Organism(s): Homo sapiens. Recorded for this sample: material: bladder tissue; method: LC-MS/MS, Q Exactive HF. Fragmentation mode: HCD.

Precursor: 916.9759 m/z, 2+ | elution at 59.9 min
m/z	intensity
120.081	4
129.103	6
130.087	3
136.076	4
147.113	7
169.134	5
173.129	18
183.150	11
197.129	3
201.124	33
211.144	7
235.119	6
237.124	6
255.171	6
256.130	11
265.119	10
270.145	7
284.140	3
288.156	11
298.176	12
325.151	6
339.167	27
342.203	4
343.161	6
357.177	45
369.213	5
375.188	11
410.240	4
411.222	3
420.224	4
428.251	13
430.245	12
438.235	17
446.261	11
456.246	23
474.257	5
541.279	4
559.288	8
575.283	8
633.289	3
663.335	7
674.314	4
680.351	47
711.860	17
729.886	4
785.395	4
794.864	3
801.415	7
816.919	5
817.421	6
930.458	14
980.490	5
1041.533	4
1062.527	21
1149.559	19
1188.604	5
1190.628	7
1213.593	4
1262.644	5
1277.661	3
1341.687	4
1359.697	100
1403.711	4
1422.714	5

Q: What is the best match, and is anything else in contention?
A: SLSSVPISPYKDEPWK
Confidence: high, 99%

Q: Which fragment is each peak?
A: 129.103 -> y1-H2O+, 130.087 -> y1-NH3+, 136.076 -> immonium Y, 147.113 -> y1+, 169.134 -> int(VP-CO), 173.129 -> a2+, 183.150 -> int(PI-CO), 197.129 -> int(VP), 201.124 -> b2+, 211.144 -> int(PI), 270.145 -> b3-H2O+, 284.140 -> int(PW), 288.156 -> b3+, 298.176 -> int(PIS), 357.177 -> b4-H2O+, 375.188 -> b4+, 430.245 -> y3+, 446.261 -> a5+, 456.246 -> b5-H2O+, 474.257 -> b5+, 541.279 -> y4-H2O+, 559.288 -> y4+, 575.283 -> y9++, 633.289 -> int(PYKDE), 674.314 -> y5+, 680.351 -> y11++, 729.886 -> y12++, 816.919 -> y14++, 817.421 -> y14++ 13C, 1062.527 -> y8+, 1149.559 -> y9+, 1262.644 -> y10+, 1341.687 -> y11-H2O+, 1359.697 -> y11+, 1403.711 -> b13+

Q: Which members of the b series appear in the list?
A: b2, b3, b4, b5 and b13.

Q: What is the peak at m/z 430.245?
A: What appears at m/z 430.245 is y3+, namely the last 3 residues (PWK), charge 1+.

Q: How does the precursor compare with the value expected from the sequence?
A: Calculated m/z 916.9751 implies an error of +0.9 ppm.